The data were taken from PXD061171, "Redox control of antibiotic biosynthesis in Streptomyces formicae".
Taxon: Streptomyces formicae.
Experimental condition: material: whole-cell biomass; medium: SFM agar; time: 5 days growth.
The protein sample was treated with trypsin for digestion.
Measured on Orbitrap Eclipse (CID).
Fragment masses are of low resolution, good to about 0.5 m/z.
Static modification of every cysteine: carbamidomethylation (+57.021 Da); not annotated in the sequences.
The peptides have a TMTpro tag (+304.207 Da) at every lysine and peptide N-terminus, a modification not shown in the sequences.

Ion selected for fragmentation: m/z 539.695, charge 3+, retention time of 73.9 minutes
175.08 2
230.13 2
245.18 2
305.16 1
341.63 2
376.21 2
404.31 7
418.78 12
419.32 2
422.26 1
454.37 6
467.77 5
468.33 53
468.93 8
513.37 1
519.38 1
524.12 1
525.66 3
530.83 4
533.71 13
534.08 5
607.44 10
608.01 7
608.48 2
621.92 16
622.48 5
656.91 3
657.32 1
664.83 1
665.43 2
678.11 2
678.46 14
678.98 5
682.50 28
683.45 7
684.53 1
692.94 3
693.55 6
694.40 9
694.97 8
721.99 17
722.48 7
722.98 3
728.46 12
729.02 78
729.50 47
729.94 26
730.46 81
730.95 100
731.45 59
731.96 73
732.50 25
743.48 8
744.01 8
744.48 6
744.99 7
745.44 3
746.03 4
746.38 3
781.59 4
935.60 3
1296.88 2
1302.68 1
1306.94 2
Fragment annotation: 682.50 (y6) | 341.63 (y6^2) | 781.59 (y7) | 607.44 (y8^2) | 404.31 (b1) | 418.78 (b2^2) | 935.60 (b3) | 468.33 (b3^2) | 621.92 (b6^2) | 678.46 (b7^2) | 721.99 (b8^2) | 665.43 (y6-NH3) | 533.71 (parent-H2O^3) | 683.45 (y6 13C)
Candidate: VKVPPLLSR
Chance of being right: 99%
PTMs: only the fixed ones; Formula: C63[13C]14H135N15[15N]4O17; Intensity explained: 22%; Backbone bonds with an ion: 6 of 8; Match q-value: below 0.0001; Protein's organism: Streptomyces formicae; Observed mass: 1616.063 Da